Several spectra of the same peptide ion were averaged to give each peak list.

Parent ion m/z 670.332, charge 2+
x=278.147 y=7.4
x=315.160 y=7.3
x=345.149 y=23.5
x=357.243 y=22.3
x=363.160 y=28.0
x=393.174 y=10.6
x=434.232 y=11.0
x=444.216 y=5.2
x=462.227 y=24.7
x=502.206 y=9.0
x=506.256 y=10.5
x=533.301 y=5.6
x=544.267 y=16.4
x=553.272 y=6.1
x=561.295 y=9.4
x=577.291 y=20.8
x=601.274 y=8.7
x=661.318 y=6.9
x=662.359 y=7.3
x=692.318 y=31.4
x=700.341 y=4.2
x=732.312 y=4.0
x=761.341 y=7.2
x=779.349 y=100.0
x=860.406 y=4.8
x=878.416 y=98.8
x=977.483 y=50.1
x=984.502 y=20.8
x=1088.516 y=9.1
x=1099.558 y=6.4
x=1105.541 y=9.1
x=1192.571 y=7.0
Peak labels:
- 278.147: y2
- 393.174: y3
- 506.256: y4
- 577.291: y5
- 692.318: y6
- 779.349: y7
- 878.416: y8
- 977.483: y9
- 1105.541: y10
- 553.272: y10^2
- 1192.571: y11
- 363.160: b3
- 462.227: b4
- 561.295: b5
- 761.341: y7-H2O
- 860.406: y8-H2O
- 1088.516: y10-NH3
- 345.149: b3-H2O
- 444.216: b4-H2O
- 544.267: b5-NH3
- 434.232: a4
- 533.301: a5
- 661.318: prec-H2O^2
- 315.160: int. SQV
Leading candidate: FSQVVSN[+0.9840]ALDMK [99%]
Mods: deamidation on N7 | Theoretical neutral mass: 1338.6490 Da | Explained intensity: 86% | Cleavages seen: 10 of 11

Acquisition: The sample was sourced from Zea mays. Fragmented using CID.